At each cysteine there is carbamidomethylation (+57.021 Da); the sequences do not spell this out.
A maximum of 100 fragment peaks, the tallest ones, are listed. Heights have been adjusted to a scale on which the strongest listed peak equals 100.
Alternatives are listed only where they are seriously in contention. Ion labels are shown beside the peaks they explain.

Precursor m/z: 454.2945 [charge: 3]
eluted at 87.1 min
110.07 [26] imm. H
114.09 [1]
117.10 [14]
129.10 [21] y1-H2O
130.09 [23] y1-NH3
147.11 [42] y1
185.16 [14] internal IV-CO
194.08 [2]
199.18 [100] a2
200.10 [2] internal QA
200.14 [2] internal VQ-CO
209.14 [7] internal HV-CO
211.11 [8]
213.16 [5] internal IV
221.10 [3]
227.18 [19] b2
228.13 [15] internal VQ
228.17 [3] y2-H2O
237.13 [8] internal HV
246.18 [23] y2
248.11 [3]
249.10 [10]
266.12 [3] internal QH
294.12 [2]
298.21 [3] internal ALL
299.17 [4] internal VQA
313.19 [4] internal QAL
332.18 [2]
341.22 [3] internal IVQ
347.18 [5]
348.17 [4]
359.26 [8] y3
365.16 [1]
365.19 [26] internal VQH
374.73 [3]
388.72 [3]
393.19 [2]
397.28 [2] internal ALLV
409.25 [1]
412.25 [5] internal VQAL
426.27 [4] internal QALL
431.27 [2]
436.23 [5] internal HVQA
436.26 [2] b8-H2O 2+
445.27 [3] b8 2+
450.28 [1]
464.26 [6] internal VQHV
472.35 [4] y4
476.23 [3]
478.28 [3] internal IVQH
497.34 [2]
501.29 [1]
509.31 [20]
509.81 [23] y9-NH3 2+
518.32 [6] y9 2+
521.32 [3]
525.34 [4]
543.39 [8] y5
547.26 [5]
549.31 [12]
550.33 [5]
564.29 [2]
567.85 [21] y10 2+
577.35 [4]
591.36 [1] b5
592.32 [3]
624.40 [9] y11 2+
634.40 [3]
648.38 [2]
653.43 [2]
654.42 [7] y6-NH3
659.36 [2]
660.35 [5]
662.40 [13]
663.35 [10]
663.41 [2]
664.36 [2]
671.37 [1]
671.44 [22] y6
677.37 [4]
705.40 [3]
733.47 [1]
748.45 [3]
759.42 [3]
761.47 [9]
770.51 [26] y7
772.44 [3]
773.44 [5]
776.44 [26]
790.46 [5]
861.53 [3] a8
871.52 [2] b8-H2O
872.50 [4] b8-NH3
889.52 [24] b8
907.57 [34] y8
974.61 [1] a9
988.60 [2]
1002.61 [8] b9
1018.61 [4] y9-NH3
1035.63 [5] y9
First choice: LIVQHVQALLVK - 99%
Mods: none; Elemental formula: C64H113N17O15; Theoretical neutral mass: 1359.8602 Da; Matched intensity: 72%; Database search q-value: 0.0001; Source protein: Retinal-specific phospholipid-transporting ATPase ABCA4 (ABCA4, F1MWM0); Species: Bos taurus; Neutral mass: 1359.862 Da; Order not fixed by the main ion series: none

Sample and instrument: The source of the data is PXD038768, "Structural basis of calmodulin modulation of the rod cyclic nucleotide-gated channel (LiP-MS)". Species of origin: Bos taurus. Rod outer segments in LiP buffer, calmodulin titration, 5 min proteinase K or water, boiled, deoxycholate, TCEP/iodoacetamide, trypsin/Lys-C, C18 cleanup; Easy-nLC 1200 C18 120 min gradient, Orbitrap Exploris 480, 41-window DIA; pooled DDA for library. The peptides come from proteins digested with trypsin. Recorded with HCD fragmentation (instrument: Orbitrap Exploris 480).